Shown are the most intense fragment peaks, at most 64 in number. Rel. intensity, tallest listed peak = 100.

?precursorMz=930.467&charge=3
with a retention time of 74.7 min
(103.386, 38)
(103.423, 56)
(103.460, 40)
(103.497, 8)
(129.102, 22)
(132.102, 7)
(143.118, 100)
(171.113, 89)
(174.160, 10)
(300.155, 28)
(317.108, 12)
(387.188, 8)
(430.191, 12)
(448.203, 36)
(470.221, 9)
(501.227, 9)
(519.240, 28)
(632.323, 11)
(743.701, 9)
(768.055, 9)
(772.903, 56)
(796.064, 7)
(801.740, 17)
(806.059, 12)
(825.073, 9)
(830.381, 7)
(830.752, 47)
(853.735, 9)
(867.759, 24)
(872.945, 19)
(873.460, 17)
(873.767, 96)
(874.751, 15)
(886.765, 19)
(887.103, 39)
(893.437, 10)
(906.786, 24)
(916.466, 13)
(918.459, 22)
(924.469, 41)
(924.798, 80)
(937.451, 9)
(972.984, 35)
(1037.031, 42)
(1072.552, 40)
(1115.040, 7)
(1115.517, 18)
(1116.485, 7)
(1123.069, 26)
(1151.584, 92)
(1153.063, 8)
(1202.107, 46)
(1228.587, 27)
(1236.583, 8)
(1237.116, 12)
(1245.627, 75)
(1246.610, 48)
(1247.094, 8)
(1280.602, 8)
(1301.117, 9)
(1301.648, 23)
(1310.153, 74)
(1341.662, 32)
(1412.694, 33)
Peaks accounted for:
132.10: y1+ +L
772.90: y15++
872.95: y17++ +AE
972.98: y19++ +AE
1037.03: y20++ +K
1072.55: y21++ +A
1123.07: y22++ +T
1151.58: y23++ +G
1202.11: y24++ +T
1245.63: y25++ +S
830.75: y25+++
1310.15: y26++ +E
873.77: y26+++
906.79: y27+++ +V
171.11: b2+ +AV
300.16: b3+ +E
387.19: b4+ +S
916.47: b10+
1237.12: y25-NH3++
470.22: b5-H2O+
143.12: a2+
924.47: parent-H2O+++
924.80: parent-NH3+++
Call: AVESTGTAKAEAESRAEAARIEGEGSVL
Confidence: 0.99
Mods: none | Theoretical neutral mass: 2788.3839 Da | Explained intensity: 58% | Bond coverage: 13 of 27 | Protein match: Major vault protein (MVP, Q14764) | Position in protein: 715-742 | Protein's organism: Homo sapiens | Observed mass: 2788.379 Da | Termini: one end was not made by the enzyme | Residues whose order the peaks leave open: A12-E13, S14-V27

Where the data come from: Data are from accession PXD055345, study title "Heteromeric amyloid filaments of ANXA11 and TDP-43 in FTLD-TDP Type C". The sample originates from Homo sapiens. Sample conditions: material: prefrontal cortex, sarkosyl-insoluble filament extract; clinical group: FTLD-TDP type C; extract: sarkosyl-insoluble, chymotrypsin digest; fraction: 1. Peptides were generated by digestion with chymotrypsin. MS/MS on Q Exactive Plus, fragmentation by HCD.